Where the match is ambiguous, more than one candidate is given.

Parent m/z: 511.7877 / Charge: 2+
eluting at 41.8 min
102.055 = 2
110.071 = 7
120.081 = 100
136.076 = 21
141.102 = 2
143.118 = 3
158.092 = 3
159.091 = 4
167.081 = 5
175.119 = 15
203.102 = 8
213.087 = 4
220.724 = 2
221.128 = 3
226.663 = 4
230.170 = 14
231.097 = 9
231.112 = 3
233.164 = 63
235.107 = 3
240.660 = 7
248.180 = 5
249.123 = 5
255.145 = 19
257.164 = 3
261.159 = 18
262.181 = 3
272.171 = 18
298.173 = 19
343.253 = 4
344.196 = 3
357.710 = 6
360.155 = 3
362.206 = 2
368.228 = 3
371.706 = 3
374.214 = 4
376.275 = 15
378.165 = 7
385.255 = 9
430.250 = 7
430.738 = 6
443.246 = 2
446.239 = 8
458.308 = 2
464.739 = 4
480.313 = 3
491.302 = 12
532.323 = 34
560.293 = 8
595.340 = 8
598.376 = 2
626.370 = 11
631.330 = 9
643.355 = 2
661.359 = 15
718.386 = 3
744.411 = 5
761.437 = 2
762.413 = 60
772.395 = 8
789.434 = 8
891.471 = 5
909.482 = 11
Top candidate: LFTEFLPR, probability 99%
Elemental formula: C50H75N11O12
Monoisotopic mass: 1021.5597 Da
Precursor error: +1.2 ppm
Share of listed intensity explained: 65%
Bonds covered: 7 of 7
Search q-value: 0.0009
Precursor neutral mass: 1021.561 Da
Residues whose order the peaks leave open: none
Assigned peaks:
m/z 102.055: imm. E
m/z 120.081: imm. F
m/z 158.092: y1-NH3
m/z 175.119: y1
m/z 203.102: int(TE-CO)
m/z 213.087: int(TE-H2O)
m/z 221.128: int(FT-CO)
m/z 231.097: int(TE)
m/z 231.112: int(FT-H2O)
m/z 233.164: a2
m/z 249.123: int(FT)
m/z 255.145: y2-NH3
m/z 261.159: b2
m/z 272.171: y2
m/z 344.196: b3-H2O
m/z 360.155: int(FTE-H2O)
m/z 362.206: b3
m/z 368.228: y3-NH3
m/z 378.165: int(FTE)
m/z 385.255: y3
m/z 446.239: y7-H2O(2+)
m/z 532.323: y4
m/z 643.355: y5-H2O
m/z 661.359: y5
m/z 762.413: y6
m/z 891.471: y7-H2O
m/z 909.482: y7

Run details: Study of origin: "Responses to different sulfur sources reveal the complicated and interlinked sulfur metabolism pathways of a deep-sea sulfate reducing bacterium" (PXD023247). The sample was taken from Oceanidesulfovibrio marinus. Experimental condition: run type: fraction series; strain: CS1; material: cells. The peptides result from digestion with trypsin. Instrument: Q Exactive Plus, HCD.